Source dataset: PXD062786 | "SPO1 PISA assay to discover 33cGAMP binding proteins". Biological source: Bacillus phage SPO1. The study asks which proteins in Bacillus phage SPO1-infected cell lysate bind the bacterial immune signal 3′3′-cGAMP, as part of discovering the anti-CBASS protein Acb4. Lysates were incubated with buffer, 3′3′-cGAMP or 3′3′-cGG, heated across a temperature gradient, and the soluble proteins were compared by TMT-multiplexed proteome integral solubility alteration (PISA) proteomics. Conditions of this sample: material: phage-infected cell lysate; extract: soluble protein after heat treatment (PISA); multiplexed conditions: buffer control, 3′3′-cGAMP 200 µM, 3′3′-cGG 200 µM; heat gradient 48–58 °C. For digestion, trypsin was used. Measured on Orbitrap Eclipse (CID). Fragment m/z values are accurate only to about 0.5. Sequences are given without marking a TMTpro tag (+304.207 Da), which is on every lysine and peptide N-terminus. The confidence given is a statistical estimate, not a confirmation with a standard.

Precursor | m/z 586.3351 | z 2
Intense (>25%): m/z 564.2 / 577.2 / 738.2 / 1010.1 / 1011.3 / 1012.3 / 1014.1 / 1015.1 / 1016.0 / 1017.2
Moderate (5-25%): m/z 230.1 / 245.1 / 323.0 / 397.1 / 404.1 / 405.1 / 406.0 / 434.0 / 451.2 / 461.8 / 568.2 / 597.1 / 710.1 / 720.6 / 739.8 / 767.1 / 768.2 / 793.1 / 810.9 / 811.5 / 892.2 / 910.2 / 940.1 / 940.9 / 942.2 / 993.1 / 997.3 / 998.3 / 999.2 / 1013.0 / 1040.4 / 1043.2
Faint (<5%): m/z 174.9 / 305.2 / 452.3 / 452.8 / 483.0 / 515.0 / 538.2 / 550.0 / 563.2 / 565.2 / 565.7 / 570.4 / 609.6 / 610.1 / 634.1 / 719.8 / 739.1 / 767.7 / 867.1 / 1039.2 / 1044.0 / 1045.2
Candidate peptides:
  EYLTVSR 95%
Molecular formula: C46[13C]7H87N11[15N]2O16
Monoisotopic mass: 1170.6569 Da
Mass error: -1.1 ppm
Matched intensity: 24%
Neutral mass: 1170.656 Da
Assigned peaks:
174.9	y1
406.0	a1
434.0	b1
577.2	prec-H2O^2
597.1	b2
710.1	b3
738.2	y6
739.1	y6 13C
793.1	b4-H2O
892.2	b5-H2O
910.2	b5
997.3	b6
998.3	b6 13C